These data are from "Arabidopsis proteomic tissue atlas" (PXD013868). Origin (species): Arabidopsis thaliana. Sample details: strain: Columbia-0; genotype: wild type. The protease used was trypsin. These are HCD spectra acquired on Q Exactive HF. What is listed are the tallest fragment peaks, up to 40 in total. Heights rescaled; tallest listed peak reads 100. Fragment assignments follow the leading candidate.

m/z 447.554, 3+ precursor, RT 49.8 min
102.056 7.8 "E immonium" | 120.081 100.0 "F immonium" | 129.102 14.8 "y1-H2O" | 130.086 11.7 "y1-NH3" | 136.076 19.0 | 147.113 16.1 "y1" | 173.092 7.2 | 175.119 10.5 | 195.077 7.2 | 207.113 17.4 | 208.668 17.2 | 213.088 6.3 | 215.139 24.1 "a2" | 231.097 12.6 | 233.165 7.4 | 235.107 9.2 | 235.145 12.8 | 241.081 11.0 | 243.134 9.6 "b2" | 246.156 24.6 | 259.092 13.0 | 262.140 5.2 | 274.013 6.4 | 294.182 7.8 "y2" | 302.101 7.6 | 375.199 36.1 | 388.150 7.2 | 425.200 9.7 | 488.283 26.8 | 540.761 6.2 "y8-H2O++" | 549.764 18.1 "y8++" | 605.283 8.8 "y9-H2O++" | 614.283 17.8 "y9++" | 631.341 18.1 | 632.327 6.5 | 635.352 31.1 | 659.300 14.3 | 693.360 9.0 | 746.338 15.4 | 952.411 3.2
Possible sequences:
1) LEEENREFFK: 0.90
Modifications: none | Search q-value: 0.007 | Order not fixed by the main ion series: E3-F8